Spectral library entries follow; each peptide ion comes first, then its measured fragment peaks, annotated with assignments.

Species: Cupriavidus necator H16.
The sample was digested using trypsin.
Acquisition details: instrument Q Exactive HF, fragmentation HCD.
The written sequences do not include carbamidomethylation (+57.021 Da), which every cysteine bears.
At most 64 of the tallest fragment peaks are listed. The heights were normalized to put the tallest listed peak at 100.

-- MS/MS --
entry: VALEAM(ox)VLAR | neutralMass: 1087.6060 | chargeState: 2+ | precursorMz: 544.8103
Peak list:
(84.045,5) [E-H2O immonium] / (84.081,5) / (86.097,100) [L/I immonium] / (101.071,2) / (102.055,6) [E immonium] / (110.072,4) /
(120.081,15) / (129.102,11) / (130.087,3) / (136.076,7) / (143.118,43) [a(2)] / (147.113,5) /
(157.134,13) [internal AL-CO] / (171.113,65) [b(2)] / (175.119,14) [y(1)] / (185.129,10) [internal AL] / (185.165,2) / (187.144,3) /
(197.129,4) / (199.072,2) / (199.181,2) / (215.139,18) [internal LE-CO] / (218.150,3) / (219.080,2) [internal AM(ox)] /
(239.176,7) / (243.134,22) [internal LE] / (246.156,15) [y(2)] / (283.142,2) / (284.197,14) [b(3)] / (300.156,3) /
(314.098,9) / (314.171,9) [internal ALE] / (319.111,3) / (330.112,2) / (338.695,4) [y(6) 2+] / (347.106,2) /
(358.177,2) / (359.240,11) [y(3)] / (385.208,3) [internal ALEA] / (413.239,4) [b(4)] / (418.229,3) / (427.182,2) /
(427.757,4) [y(8)-CH4SO 2+] / (441.747,4) / (458.309,13) [y(4)] / (459.757,11) [y(8) 2+] / (541.347,7) [y(5)-CH4SO] / (563.315,9) /
(605.344,15) [y(5)] / (612.383,25) [y(6)-CH4SO] / (631.314,2) [b(6)] / (662.389,6) / (676.381,51) [y(6)] / (723.417,2) /
(726.349,2) / (741.426,28) [y(7)-CH4SO] / (787.411,5) [y(7)-H2O] / (805.424,49) [y(7)] / (808.381,3) / (854.510,21) [y(8)-CH4SO] /
(864.395,2) / (918.509,28) [y(8)] / (925.544,6) [y(9)-CH4SO] / (989.545,11) [y(9)]
Conf.: 99%

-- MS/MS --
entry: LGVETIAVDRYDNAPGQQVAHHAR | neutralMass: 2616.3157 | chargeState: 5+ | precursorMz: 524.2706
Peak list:
(187.144,5) / (200.139,4) [internal QV-CO] / (213.087,4) / (228.134,4) [internal QV] / (229.118,4) [internal VE] / (246.156,8) [y(2)] /
(258.145,4) / (260.641,3) [y(4) 2+] / (270.181,5) [b(3)] / (283.140,9) [internal NAP] / (286.139,4) [internal GVE] / (326.171,4) /
(367.528,49) [y(10) 3+] / (369.176,4) / (371.228,4) [a(4)] / (378.722,5) / (383.215,17) [y(3)] / (399.224,7) [b(4)] /
(401.206,5) [y(7)-NH3 2+] / (409.722,3) [y(7) 2+] / (411.199,8) [internal PGQQ] / (464.747,5) / (465.240,10) [y(8)-NH3 2+] / (472.277,4) [a(5)] /
(473.752,4) [y(8) 2+] / (482.261,16) [b(5)-H2O] / (493.749,4) [y(9)-NH3 2+] / (500.272,11) [b(5)] / (502.263,31) [y(9) 2+] / (510.266,4) [internal PGQQV] /
(520.274,16) [y(4)] / (542.277,9) [y(10)-NH3 2+] / (550.789,100) [y(10) 2+] / (591.311,29) [y(5)] / (595.345,8) [b(6)-H2O] / (612.294,8) [y(16) 3+] /
(613.354,6) [b(6)] / (623.784,3) / (645.317,16) [y(17) 3+] / (649.292,4) / (663.323,5) / (664.269,9) /
(666.844,5) [b(12) 2+] / (668.996,26) [y(18) 3+] / (684.391,3) [b(7)] / (690.379,17) [y(6)] / (701.829,5) / (720.331,10) /
(723.865,4) [b(13) 2+] / (735.300,4) / (763.337,11) / (789.447,8) / (790.439,6) / (803.429,4) /
(818.438,16) [y(7)] / (822.401,3) / (834.373,29) / (877.417,4) / (905.411,16) / (934.462,4) /
(947.456,7) / (1003.516,7) [y(9)] / (1048.506,9) / (1177.547,5)
Conf.: 99%

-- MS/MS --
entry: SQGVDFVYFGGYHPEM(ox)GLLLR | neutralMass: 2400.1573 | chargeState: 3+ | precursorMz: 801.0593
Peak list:
(169.097,12) / (175.119,16) [y(1)] / (181.061,15) / (185.128,10) / (199.072,7) [b(2)-NH3] / (216.098,62) [b(2)] /
(217.137,10) / (230.113,9) / (244.166,11) / (263.102,8) / (272.124,11) [internal GVD] / (273.119,49) [b(3)] /
(300.156,8) / (327.167,10) / (341.218,20) / (344.193,17) [a(4)] / (362.171,14) [internal VDF] / (372.187,12) [b(4)] /
(392.149,25) / (399.235,7) / (419.193,9) [internal GVDF] / (438.271,100) / (443.226,8) / (506.286,13) /
(541.299,12) [y(9) 2+] / (679.848,16) [y(12) 2+] / (705.429,22) / (721.382,10) [y(13)-CH4SO 2+] / (725.302,7) / (742.390,8) /
(753.382,24) [y(13) 2+] / (802.914,20) [y(14)-CH4SO 2+] / (834.914,45) [y(14) 2+] / (841.461,13) / (852.449,11) [y(15)-CH4SO 2+] / (880.525,31) [y(8)-CH4SO] /
(884.449,21) [y(15) 2+] / (888.524,8) / (890.512,9) / (898.481,15) / (898.987,25) / (926.484,8) /
(930.986,29) / (944.525,47) [y(8)] / (948.521,10) / (957.983,15) [y(16) 2+] / (977.545,13) / (980.521,16) /
(983.493,17) [y(17)-CH4SO 2+] / (984.541,10) / (1011.566,22) / (1015.497,27) [y(17) 2+] / (1017.597,9) / (1061.543,13) [y(19)-CH4SO 2+] /
(1081.588,17) [y(9)] / (1093.541,27) [y(19) 2+] / (1102.620,10) / (1294.693,12) [y(12)-CH4SO] / (1310.716,12) / (1358.691,16) [y(12)] /
(1441.764,7) [y(13)-CH4SO] / (1505.757,9) [y(13)] / (1669.832,8) / (1695.915,7)
Conf.: 99%

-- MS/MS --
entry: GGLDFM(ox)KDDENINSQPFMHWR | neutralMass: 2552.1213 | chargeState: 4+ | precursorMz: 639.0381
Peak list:
(181.061,6) / (200.140,8) [a(3)] / (202.082,7) / (215.139,6) / (216.098,6) / (217.082,10) /
(217.134,11) / (228.134,16) [b(3)] / (229.118,7) / (230.078,5) / (235.108,5) / (245.077,5) /
(245.129,5) / (246.156,9) / (343.161,13) [b(4)] / (359.240,7) / (361.201,10) [y(2)] / (373.172,11) /
(418.242,6) / (437.213,26) [y(6) 2+] / (472.324,12) / (492.237,6) / (492.732,9) [y(7)-NH3 2+] / (498.257,13) [y(3)] /
(571.393,12) / (599.958,7) / (601.781,11) [y(9) 2+] / (607.331,6) / (629.297,14) [y(4)] / (633.798,10) /
(634.049,19) / (634.300,10) / (645.823,11) / (646.324,22) / (652.278,5) / (662.349,5) /
(700.436,12) / (703.341,9) / (703.837,20) / (709.299,6) / (738.882,16) / (753.328,6) /
(769.374,16) / (776.366,11) [y(5)] / (776.872,12) / (777.372,39) / (788.416,8) / (801.484,8) /
(850.406,5) / (850.906,15) / (864.409,6) / (873.419,100) [y(6)] / (888.514,8) / (898.930,5) /
(899.433,22) / (978.454,6) / (1001.475,7) [y(7)] / (1011.369,6) / (1088.513,10) [y(8)] / (1124.456,8) [b(10)] /
(1136.524,5) / (1202.556,8) [y(9)] / (1238.498,7) [b(11)] / (1239.502,7) [b(11) isotope]
Conf.: 99%